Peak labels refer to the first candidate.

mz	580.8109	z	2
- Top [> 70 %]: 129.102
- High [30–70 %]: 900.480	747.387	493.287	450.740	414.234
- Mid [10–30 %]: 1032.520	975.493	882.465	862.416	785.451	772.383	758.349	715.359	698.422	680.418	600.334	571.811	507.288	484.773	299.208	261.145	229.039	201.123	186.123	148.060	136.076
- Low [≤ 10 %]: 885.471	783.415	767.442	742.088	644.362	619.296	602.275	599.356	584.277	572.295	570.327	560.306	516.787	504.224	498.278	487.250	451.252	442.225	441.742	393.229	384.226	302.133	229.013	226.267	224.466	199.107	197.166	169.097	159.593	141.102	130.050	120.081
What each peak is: 130.050 -> y1-H2O; 148.060 -> y1; 169.097 -> b2-NH3; 186.123 -> b2; 261.145 -> y2; 299.208 -> b3; 302.133 -> internal VSD; 384.226 -> b8-H2O^2; 393.229 -> b8^2; 414.234 -> b4; 441.742 -> b9-H2O^2; 442.225 -> b9-NH3^2; 450.740 -> b9^2; 498.278 -> b10-H2O^2; 507.288 -> b10^2; 571.811 -> parent-H2O^2; 572.295 -> parent-NH3^2; 599.356 -> b6; 698.422 -> b7; 747.387 -> y7; 767.442 -> b8-H2O; 785.451 -> b8; 862.416 -> y8; 882.465 -> b9-H2O; 900.480 -> b9; 975.493 -> y9; 1032.520 -> y10
Best match: KGLN(deam)GKVSDLE, near certain, 99%
Chemical formula: C49H85N13O19; Calculated monoisotopic mass: 1159.6085 Da; Cleavages seen: 9 of 10; Order taken from the database: G5-K6

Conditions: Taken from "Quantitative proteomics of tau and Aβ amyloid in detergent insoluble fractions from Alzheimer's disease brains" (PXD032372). The sample comes from Homo sapiens. Recorded for this sample: material: frontal cortex; clinical group: Alzheimer's disease. Digestion of the proteins employed Lys-N. Instrument used: Orbitrap Eclipse. Fragmentation used: HCD.